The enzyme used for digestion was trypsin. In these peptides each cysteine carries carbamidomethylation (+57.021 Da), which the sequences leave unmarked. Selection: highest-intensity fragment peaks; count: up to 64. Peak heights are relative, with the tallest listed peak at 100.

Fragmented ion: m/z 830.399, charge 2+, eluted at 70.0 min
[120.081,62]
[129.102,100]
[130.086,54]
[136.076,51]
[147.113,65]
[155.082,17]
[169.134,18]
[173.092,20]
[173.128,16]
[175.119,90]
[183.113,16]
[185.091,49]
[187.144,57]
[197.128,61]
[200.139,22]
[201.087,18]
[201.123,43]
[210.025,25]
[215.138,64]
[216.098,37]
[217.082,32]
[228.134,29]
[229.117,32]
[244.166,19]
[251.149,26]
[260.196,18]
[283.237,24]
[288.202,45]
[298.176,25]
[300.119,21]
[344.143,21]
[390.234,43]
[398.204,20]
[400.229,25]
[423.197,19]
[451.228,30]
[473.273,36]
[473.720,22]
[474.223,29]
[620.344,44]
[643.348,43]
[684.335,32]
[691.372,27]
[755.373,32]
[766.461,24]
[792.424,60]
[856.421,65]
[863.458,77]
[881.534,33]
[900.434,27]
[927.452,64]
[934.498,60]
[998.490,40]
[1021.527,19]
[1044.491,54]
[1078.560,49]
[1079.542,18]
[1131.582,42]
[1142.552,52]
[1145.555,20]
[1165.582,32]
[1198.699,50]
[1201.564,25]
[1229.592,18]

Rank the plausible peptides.
LTTDSGSAATAFM[Oxidation]SGVK (confidence 99%)

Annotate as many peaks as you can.
y1 = 147.113, y4 = 390.234, y6 = 684.335, y7 = 755.373, y8 = 856.421, y9 = 927.452, y10 = 998.490, y12 = 1142.552, y13 = 1229.592, b2 = 215.138, y1-18 = 129.102, y1-17 = 130.086, y5-64 = 473.273, y7-64 = 691.372, y8-64 = 792.424, y9-64 = 863.458, y10-64 = 934.498, y11-64 = 1021.527, y13-64 = 1165.582, b2-18 = 197.128, b3-18 = 298.176, a2 = 187.144, GSA internal = 216.098, immonium F = 120.081

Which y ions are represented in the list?
y1, y4, y6, y7, y8, y9, y10, y12 and y13.